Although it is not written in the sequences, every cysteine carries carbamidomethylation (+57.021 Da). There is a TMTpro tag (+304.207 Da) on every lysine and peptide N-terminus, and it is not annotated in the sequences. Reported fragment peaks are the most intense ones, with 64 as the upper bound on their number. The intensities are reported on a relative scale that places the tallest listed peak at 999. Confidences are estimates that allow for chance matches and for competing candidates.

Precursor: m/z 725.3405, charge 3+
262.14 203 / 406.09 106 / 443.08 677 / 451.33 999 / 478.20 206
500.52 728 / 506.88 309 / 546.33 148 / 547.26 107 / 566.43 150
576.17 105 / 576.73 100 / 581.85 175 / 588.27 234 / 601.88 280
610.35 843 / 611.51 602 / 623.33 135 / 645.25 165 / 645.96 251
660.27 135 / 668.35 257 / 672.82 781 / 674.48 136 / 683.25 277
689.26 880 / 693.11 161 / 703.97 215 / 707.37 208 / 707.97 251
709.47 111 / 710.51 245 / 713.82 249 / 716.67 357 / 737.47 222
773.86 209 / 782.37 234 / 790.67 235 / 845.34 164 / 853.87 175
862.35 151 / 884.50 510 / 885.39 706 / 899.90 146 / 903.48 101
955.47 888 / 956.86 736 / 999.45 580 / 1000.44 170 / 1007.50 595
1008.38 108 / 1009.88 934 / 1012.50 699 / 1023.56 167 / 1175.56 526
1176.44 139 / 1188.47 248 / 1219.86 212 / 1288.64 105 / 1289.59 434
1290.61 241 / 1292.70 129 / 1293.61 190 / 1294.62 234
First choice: CTGNFAGYNCGGCK
Assignment confidence: almost certain
Other contenders: none in contention
PTMs: only the fixed ones | Calculated monoisotopic mass: 2173.0000 Da | Bond coverage: 11 of 13 | Protein: L-dopachrome tautomerase (Dct, P29812) | Protein positions: 97-110 | Species: Mus musculus | Measured neutral mass: 2173.000 Da
Identified fragments:
  451.33 y1
  668.35 y3
  885.39 y5
  999.45 y6
  500.52 y6++
  581.85 y7++
  610.35 y8++
  645.96 y9++
  566.43 b2
  623.33 b3
  737.47 b4
  884.50 b5
  955.47 b6
  1012.50 b7
  506.88 b7++
  1175.56 b8
  588.27 b8++
  1289.59 b9
  645.25 b9++
  782.37 b12++
  862.35 b13++
  707.37 y4-H2O
  1000.44 y6 isotope
  1176.44 b8 isotope

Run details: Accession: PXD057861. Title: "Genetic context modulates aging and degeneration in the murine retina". This one is from Mus musculus. The sample: material: retina; mixed conditions: nine mouse strains at 4, 12 and 18 months, both sexes, plus pooled carrier channel. Enzyme used for proteolysis: trypsin. Peptides were fragmented with CID and the spectra were recorded on Orbitrap Eclipse. Fragment tolerance: 0.5 m/z.